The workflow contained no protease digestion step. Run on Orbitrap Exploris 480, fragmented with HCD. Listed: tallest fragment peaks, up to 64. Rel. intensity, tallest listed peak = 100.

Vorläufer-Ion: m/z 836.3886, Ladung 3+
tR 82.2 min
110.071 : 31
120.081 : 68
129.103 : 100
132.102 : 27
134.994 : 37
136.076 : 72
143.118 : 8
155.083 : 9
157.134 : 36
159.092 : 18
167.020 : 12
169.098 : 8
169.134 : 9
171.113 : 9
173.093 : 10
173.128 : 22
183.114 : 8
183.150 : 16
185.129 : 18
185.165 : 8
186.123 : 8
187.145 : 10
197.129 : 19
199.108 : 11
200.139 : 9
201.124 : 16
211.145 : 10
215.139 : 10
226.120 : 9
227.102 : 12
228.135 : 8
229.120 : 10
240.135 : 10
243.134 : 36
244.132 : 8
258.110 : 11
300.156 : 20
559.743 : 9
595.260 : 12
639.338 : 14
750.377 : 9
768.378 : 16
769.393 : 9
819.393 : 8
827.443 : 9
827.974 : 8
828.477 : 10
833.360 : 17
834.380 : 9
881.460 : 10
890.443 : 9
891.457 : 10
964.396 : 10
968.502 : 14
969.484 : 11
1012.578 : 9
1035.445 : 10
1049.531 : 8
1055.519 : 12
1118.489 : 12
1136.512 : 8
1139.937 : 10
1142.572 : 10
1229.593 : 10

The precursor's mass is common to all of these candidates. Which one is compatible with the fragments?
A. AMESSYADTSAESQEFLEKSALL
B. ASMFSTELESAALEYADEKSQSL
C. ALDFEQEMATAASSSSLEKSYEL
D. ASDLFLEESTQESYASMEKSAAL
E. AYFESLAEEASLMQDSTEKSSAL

C.

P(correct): 0.99
Peak annotations:
120.081	imm(F)
132.102	y1
136.076	imm(Y)
155.083	AT-H2O internal
157.134	a2
173.093	AT internal
173.128	SL-CO internal
183.114	SL-H2O internal
185.129	b2
201.124	SL internal
229.120	LD internal
243.134	y2-H2O
258.110	EQ internal
300.156	b3
639.338	y5
750.377	y6-H2O
768.378	y6
833.360	b7
881.460	y7
964.396	b8
968.502	y8
1035.445	b9
1055.519	y9
1118.489	b10-H2O
1136.512	b10
1142.572	y10
1229.593	y11